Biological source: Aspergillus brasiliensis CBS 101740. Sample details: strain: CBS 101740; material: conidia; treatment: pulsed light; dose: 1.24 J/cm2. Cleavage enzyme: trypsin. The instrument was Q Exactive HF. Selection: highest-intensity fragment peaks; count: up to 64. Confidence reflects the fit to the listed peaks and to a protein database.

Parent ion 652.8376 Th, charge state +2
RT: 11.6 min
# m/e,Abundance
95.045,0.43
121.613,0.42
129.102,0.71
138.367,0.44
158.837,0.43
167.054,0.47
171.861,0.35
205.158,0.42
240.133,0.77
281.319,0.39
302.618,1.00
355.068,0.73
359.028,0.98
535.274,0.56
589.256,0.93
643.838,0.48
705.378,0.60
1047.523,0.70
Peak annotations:
240.133	b2-H2O
129.102	y1-H2O
1047.523	y10
705.378	y7
535.274	y5
643.838	p-H2O 2+
First choice: EKVQDGLTGETK (0.90)
Chemical formula: C54H93N15O22; Calculated mass: 1303.6620 Da; Share of listed intensity explained: 35%; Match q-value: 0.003; Protein: Protein kinase domain-containing protein (ASPBRDRAFT_198794, A0A1L9UC55); Location: 20-31; Taxon: Aspergillus brasiliensis; Precursor neutral mass: 1303.661 Da